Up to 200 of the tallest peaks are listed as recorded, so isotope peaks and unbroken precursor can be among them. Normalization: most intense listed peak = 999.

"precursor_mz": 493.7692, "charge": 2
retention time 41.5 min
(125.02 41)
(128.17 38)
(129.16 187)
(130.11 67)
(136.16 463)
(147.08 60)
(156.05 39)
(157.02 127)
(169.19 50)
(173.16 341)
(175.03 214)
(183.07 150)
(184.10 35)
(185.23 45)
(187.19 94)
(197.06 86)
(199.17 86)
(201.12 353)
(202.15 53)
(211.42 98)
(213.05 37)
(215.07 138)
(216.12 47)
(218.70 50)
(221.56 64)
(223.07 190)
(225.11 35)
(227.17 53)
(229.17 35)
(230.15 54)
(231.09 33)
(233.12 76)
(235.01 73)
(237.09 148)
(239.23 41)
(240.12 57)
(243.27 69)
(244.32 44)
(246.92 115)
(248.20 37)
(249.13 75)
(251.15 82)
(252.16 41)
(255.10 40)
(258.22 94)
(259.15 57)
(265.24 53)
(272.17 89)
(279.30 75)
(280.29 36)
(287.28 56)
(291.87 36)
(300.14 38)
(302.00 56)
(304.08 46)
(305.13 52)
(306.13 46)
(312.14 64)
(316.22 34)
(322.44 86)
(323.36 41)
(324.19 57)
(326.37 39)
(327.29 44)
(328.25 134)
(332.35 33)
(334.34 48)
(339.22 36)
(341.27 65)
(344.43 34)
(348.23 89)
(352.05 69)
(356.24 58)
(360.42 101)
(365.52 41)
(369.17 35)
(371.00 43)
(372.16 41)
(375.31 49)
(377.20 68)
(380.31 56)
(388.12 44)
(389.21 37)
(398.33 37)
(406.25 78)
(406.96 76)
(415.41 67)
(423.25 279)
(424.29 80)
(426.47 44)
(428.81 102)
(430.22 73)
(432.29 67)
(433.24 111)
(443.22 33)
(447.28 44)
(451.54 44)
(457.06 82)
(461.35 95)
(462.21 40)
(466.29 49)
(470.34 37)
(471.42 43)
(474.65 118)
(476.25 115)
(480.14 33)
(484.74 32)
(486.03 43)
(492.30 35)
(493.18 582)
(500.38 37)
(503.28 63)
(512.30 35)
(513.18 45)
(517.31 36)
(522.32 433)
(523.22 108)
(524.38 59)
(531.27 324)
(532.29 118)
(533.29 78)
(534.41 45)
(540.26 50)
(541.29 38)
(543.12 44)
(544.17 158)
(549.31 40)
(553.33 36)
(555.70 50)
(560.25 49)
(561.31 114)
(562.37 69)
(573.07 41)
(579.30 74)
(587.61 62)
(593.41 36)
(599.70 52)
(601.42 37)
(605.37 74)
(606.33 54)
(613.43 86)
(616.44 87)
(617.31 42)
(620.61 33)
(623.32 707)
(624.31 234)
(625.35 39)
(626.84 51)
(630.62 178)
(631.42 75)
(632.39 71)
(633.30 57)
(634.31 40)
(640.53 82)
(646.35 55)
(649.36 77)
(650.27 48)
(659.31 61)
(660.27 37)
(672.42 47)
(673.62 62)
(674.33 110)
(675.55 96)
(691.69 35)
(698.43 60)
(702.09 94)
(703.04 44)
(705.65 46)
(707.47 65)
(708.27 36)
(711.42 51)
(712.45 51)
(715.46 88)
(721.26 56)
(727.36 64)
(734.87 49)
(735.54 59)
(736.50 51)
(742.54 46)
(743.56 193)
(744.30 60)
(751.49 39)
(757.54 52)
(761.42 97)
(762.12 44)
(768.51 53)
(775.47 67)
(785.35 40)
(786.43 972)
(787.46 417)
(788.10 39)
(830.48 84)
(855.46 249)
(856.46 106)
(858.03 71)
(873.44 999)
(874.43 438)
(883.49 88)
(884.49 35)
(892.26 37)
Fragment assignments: y1+ (175.03); y3+ (423.25); y4+ (522.32); y5+ (623.32); y6+ (786.43); y7+ (873.44); b2+ (201.12); y7-H2O+ (855.46); b2-H2O+ (183.07); a2+ (173.16); imm Y (136.16); y3+ isotope (424.29); y4+ isotope (523.22); y5+ isotope (624.31); y6+ isotope (787.46); y7+ isotope (874.43)
Best candidate: LSYTVTFR (99%)
Error: +0.6 ppm
Intensity explained: 34%
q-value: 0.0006
Precursor neutral mass: 985.524 Da

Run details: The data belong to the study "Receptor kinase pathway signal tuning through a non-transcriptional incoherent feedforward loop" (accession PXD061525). The material is from Arabidopsis thaliana. Experimental condition: treatment: CLE45 peptide; material: roots; dose: 20 nM; time: 3 h treatment; extract: anti-GFP immunoprecipitate, gel lane 15-250 kDa. The proteins were cleaved with trypsin. Note that the instrument was Orbitrap Fusion. Fragment masses are of low resolution, good to about 0.5 m/z.